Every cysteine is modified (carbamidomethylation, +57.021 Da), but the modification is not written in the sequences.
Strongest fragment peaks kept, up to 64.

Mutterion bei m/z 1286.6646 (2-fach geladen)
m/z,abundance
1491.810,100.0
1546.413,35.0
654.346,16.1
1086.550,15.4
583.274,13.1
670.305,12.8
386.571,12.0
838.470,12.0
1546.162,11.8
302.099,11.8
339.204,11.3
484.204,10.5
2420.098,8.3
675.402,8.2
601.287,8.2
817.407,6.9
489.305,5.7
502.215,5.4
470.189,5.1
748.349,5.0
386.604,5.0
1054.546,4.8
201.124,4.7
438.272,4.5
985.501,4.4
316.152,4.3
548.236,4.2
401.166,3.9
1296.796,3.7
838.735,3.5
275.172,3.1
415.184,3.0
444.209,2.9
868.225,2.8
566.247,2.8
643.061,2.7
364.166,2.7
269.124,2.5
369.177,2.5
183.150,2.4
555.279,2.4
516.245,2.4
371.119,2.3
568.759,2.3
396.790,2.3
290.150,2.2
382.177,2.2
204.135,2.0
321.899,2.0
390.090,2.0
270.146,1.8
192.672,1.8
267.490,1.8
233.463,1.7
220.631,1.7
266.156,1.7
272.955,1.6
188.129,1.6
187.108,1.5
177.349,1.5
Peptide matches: {"SIDADVFFSVPIQVTDYSVTIAGK": 0.99}
Modified residues: none
Elemental formula: C118H182N26O38
Intensity explained: 59%
Bonds covered: 12 of 23
Peptide ends: one end was not made by the enzyme
Identified fragments: 1491.810 y14+, 654.346 int. PIQVTD, 583.274 b6-H2O+, 838.470 y8+, 302.099 int. DAD, 339.204 int. PIQ, 484.204 b5-H2O+, 675.402 y7+, 601.287 b6+, 489.305 y5+, 502.215 b5+, 748.349 b7+, 1054.546 y10+, 201.124 b2+, 438.272 int. VPIQ, 316.152 b3+, 401.166 int. DADV, 275.172 y3+, 415.184 int. IDAD, 444.209 int. QVTD, 364.166 int. FFS-H2O, 369.177 b4-H2O+, 382.177 int. FFS, 204.135 y2+, 187.108 y2-NH3+

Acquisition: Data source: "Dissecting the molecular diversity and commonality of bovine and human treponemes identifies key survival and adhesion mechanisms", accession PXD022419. Sample details: organism: Treponema phagedenis; material: cell pellet. Protein cleavage by trypsin. Mass spectrometer used: Q Exactive.